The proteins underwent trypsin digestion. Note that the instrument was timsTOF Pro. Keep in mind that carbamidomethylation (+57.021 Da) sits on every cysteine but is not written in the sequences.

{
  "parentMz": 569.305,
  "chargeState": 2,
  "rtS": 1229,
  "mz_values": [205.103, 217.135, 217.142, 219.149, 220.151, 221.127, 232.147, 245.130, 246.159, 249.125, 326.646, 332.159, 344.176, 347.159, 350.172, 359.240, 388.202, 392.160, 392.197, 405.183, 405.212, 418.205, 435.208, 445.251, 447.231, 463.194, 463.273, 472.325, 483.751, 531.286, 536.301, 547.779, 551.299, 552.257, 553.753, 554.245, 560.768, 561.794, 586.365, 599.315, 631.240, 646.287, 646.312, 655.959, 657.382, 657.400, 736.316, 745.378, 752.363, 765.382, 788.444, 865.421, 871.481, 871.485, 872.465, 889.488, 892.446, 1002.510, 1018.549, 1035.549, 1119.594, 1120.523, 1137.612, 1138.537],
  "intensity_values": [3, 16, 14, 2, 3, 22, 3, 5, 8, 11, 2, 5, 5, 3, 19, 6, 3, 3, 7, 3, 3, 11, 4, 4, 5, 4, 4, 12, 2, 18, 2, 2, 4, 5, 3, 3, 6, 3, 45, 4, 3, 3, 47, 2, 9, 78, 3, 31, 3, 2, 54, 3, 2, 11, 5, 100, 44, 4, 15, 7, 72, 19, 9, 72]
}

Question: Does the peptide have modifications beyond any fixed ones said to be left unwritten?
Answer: None to report.

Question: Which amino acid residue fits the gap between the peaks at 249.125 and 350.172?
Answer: The peaks are 101.047 apart, matching threonine (T) with residue mass 101.048.

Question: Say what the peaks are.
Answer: {"221.127": "a2+", "246.159": "y2+", "249.125": "b2+", "332.159": "b3-H2O+", "350.172": "b3+", "359.240": "y3+", "445.251": "y8++", "463.194": "b4-H2O+", "472.325": "y4+", "552.257": "b5+", "586.365": "y5+", "657.400": "y6+", "788.444": "y7+", "871.481": "y8-H2O+", "872.465": "y8-NH3+", "889.488": "y8+", "892.446": "b8+", "1018.549": "y9-H2O+", "1137.612": "prec+"}

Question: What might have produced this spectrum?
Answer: {"TFTMANLIAR": 0.99}

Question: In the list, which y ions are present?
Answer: y2, y3, y4, y5, y6, y7 and y8.